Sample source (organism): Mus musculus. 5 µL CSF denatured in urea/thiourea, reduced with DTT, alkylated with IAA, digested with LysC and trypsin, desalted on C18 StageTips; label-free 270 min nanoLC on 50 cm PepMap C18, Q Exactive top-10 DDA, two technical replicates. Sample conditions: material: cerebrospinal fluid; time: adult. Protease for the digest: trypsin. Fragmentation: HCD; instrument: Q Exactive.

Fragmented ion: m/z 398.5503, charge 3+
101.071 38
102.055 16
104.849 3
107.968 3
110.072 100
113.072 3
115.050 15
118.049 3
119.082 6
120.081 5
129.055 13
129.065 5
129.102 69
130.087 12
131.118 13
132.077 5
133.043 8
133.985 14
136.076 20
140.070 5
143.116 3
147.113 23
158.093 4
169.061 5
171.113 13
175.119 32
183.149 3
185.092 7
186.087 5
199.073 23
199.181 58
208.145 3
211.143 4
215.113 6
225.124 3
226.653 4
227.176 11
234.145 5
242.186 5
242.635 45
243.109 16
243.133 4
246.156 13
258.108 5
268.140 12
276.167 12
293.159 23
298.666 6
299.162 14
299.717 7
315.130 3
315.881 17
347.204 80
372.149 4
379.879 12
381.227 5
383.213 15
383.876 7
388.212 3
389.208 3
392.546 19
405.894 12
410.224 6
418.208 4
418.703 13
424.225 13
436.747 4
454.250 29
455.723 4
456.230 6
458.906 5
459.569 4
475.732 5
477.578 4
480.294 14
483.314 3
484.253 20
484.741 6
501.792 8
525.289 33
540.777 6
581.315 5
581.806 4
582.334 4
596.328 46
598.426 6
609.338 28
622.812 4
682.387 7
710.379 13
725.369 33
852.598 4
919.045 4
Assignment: (-17.03)-QRLVETHATR
Estimated confidence: 90%
Lower-ranked matches: none found
Mods: cyclisation to pyroglutamate on the N-terminus
Chemical formula: C50H84N18O16
Calculated mass: 1192.6313 Da
Mass error: -1.8 ppm
Matched intensity: 37%
Bonds covered: 8 of 9
Order not fixed by the main ion series: Q1-R2
Peak labels: 110.07 is immonium H | 347.20 is y3 | 242.64 is y4++ | 101.07 is immonium Q | 175.12 is y1 | 609.34 is b5 | 293.16 is y5++ | 392.55 is precursor-H2O+++ | 102.06 is immonium E | 480.29 is b4 | 710.38 is b6 | 424.23 is b7++ | 268.14 is b2 | 276.17 is y2 | 682.39 is a6 | 381.23 is b3 | 158.09 is y1-NH3
Another precursor seems to contribute: ILGGQEAAAHAR [z=3] - 227.18 is b2 | 246.16 is y2 | 383.21 is y3 | 454.25 is y4 | 525.29 is y5 | 596.33 is y6 | 725.37 is y7